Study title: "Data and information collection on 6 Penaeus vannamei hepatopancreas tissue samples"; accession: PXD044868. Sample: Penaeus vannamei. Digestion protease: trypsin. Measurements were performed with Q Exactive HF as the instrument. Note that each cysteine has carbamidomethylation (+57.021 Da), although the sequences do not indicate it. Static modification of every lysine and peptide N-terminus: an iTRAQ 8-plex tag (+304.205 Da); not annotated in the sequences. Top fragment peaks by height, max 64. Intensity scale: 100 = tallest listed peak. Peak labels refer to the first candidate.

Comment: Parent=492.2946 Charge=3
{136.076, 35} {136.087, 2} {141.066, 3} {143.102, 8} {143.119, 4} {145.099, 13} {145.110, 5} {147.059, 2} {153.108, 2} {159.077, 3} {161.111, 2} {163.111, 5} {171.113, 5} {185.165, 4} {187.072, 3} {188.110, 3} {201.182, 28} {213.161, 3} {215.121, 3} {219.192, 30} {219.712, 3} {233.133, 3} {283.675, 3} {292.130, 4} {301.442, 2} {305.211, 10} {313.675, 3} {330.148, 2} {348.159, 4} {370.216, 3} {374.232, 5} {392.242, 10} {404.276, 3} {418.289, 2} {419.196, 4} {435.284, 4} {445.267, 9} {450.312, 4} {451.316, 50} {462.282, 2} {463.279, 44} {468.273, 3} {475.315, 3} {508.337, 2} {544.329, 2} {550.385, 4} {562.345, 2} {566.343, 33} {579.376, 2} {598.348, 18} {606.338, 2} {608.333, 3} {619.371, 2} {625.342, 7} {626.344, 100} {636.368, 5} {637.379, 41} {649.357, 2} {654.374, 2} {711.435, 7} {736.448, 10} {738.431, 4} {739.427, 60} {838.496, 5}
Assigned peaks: y1 +K 451.32 | y2 +D 566.34 | y2^2+ 283.68 | y3 +A 637.38 | y4 +V 736.45 | b1 +S 392.24 | b2 +A 463.28 | b3 +Y 626.34 | b4 +L 739.43 | b5 +V 838.50 | y3-H2O 619.37 | b2-H2O 445.27 | b3-H2O 608.33 | a2 435.28 | a3 598.35 | a4 711.44 | int VA-CO 143.12 | int AD-CO 159.08 | int VA 171.11 | int LV-CO 185.17 | int AD 187.07 | int LV 213.16 | imm. Y 136.08 | tag ion 305.21
Best match: SAYLVADK
Reliability: 0.99
Other contenders: none
Modified residues: only the fixed ones | Matched intensity: 71% | Cleavages seen: 7 of 7 | Neutral mass: 1473.862 Da | Cleavage: one end was not made by the enzyme